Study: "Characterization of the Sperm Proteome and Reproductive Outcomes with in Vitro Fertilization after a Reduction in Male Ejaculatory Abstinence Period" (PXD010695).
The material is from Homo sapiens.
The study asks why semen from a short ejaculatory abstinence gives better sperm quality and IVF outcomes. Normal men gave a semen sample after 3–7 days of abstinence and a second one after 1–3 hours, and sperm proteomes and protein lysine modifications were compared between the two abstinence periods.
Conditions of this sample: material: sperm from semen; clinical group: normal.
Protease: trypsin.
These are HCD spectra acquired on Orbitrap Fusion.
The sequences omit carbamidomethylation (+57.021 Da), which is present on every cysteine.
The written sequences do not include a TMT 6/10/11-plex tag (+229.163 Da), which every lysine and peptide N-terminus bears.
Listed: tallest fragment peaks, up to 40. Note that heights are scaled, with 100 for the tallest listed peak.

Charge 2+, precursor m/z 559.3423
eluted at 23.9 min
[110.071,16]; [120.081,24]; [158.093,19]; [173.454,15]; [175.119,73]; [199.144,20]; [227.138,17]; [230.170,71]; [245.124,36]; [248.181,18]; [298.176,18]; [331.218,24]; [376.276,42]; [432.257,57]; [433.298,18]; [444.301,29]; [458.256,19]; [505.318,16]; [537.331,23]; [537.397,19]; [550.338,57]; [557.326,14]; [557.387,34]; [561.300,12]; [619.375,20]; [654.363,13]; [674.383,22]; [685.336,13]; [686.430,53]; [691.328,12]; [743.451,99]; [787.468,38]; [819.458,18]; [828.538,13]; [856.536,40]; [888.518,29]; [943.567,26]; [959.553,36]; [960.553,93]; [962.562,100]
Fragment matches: 158.093: y1-NH3 | 175.119: y1 | 230.170: whole tag | 245.124: y2-NH3 | 331.218: b1 | 432.257: y4 | 444.301: b2 | 550.338: precursor-H2O++ | 557.387: b3 | 561.300: y5 | 674.383: y6 | 686.430: b4 | 743.451: b5 | 787.468: y7 | 828.538: a6 | 856.536: b6 | 943.567: b7
Proposed sequence: TLLEGISR
Conf.: 99%
Molecular formula: C46[13C]4H89N12[15N]O15
Calculated monoisotopic mass: 1116.6706 Da
Mass error: -0.5 ppm
Backbone bonds with an ion: 7 of 7
Precursor neutral mass: 1116.670 Da